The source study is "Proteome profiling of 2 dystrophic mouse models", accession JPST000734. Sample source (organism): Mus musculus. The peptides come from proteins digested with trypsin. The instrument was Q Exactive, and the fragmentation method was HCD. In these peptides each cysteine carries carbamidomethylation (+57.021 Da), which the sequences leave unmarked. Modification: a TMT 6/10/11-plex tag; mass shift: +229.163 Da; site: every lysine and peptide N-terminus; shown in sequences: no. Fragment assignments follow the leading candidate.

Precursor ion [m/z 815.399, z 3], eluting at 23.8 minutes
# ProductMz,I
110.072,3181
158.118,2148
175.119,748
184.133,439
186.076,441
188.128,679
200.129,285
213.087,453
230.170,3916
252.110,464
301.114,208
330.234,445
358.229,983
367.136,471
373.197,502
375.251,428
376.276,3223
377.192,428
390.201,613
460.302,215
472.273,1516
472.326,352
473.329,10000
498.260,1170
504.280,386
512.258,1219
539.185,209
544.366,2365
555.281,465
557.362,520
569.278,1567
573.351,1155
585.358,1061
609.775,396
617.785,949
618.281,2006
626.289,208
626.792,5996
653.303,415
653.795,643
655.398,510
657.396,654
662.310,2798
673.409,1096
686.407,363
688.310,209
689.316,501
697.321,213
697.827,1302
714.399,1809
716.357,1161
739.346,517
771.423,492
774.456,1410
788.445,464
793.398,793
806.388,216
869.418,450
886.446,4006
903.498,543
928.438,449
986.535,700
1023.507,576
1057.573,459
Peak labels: 376.276: y1, 473.329: y2, 544.366: y3, 673.409: y4, 774.456: y5, 903.498: y6, 358.229: b1, 472.273: b2, 585.358: b3, 714.399: b4, 771.423: b5, 886.446: b6, 1023.507: b7, 512.258: b7++, 569.278: b8++, 626.792: b9++, 662.310: b10++, 697.827: b11++, 655.398: y4-H2O, 986.535: y7-CH4SO, 1057.573: y8-CH4SO, 869.418: b6-NH3, 617.785: b9-H2O++, 618.281: b9-NH3++, 653.303: b10-H2O++, 653.795: b10-NH3++, 689.316: b11-NH3++, 330.234: a1, 557.362: a3, 686.407: a4, 252.110: internal-HN, 301.114: internal-NDA, 367.136: internal-DHN, 110.072: Imm-H, 230.170: intact tag
Leading candidate: QNLEGDHNDAAM(+15.99)ETEAPK (prob. 0.99)
Modified residues: oxidation on M12
Chemical formula: C95[13C]8H164N26[15N]2O38S
Calculated monoisotopic mass: 2443.1691 Da
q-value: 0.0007
Protein: Heat shock 70 kDa protein 4L (Hspa4l, P48722)
Position in protein: 501-518
Measured neutral mass: 2443.175 Da